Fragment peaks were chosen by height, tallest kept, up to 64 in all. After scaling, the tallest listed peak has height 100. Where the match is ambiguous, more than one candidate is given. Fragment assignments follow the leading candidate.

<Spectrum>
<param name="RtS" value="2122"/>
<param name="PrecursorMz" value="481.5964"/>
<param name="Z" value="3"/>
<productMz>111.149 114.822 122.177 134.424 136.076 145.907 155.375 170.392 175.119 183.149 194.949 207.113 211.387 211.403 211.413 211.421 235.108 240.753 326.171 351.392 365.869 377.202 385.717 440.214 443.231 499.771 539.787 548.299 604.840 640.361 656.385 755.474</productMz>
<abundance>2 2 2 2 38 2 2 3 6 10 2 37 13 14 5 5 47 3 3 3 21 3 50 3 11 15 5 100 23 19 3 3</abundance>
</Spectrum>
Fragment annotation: 175.12 [y1 +R], 656.39 [y5], 385.72 [y6 2+ +N], 443.23 [y7 2+ +D], 499.77 [y8 2+ +I], 548.30 [y9 2+ +P], 365.87 [y9 3+], 604.84 [y10 2+ +L], 640.36 [y11 2+ +A], 235.11 [b2 +YA], 377.20 [y6-NH3 2+], 539.79 [y9-NH3 2+], 207.11 [a2], 326.17 [internal PID], 440.21 [internal PIDN], 136.08 [imm(Y)]
Suggested sequence: YALPIDNPEVRR
Estimated probability: 99%
Competing matches: none
Theoretical neutral mass: 1441.7678 Da; Mass error: -0.3 ppm; Intensity explained: 84%; Bonds covered: 8 of 11; Taxon: Synechocystis sp.; Residues the ladder does not order: P8-R11

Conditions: The sample was prepared from Synechocystis sp. PCC 6803 substr. GT-I. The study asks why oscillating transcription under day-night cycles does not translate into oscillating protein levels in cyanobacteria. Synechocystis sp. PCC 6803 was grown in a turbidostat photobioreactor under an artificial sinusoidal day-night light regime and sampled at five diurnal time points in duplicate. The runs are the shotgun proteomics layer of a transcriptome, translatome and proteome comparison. Digested with trypsin. Note that the data were acquired on Q Exactive HF with HCD fragmentation.